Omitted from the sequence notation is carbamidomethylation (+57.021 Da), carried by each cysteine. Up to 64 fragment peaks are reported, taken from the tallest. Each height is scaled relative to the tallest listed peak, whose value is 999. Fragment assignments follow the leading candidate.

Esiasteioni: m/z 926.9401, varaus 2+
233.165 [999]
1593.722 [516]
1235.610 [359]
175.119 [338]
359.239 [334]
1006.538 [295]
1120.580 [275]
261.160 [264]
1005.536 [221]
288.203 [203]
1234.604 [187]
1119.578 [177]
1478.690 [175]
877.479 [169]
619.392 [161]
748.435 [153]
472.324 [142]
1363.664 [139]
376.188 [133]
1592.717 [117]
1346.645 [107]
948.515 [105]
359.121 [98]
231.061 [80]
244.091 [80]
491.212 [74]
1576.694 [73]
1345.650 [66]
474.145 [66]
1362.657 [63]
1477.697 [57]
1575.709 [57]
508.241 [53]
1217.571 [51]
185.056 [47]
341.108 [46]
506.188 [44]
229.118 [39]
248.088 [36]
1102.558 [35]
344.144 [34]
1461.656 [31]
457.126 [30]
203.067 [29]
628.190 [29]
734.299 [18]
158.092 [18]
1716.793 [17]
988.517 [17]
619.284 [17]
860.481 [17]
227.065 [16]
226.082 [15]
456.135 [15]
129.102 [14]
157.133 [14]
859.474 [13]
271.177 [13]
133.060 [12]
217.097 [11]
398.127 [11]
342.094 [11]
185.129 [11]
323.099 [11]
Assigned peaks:
175.119	y1
288.203	y2
359.239	y3
472.324	y4
619.392	y5
748.435	y6
877.479	y7
948.515	y8
1005.536	y9
1119.578	y10
1234.604	y11
1362.657	y12
1477.697	y13
1592.717	y14
261.160	b2
376.188	b3
491.212	b4
734.299	b6
158.092	y1-NH3
271.177	y2-NH3
859.474	y7-H2O
988.517	y9-NH3
1102.558	y10-NH3
1217.571	y11-NH3
1345.650	y12-NH3
233.165	a2
157.133	LA-CO internal
185.129	LA internal
203.067	DD-CO internal
229.118	ID internal
231.061	DD internal
244.091	DQ internal
344.144	IDD internal
359.121	DDQ internal
474.145	DDQD internal
1346.645	y12-NH3 13C
Sequence: FIDDQDNGAEEFLALR
Est. probability: 99%
Chemical formula: C81H121N21O29
Monoisotopic mass: 1851.8639 Da
Error: +0.9 ppm
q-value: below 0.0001
Source protein: Ketol-acid reductoisomerase (ilvC, A0ACD4B1R5)
Location: 292-307
Order not fixed by the main ion series: F1-I2

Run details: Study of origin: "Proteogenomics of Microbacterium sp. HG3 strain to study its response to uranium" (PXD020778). Sample species: Microbacterium sp. Experimental condition: strain: HG3. The digest was prepared with trypsin. Instrument: Q Exactive HF.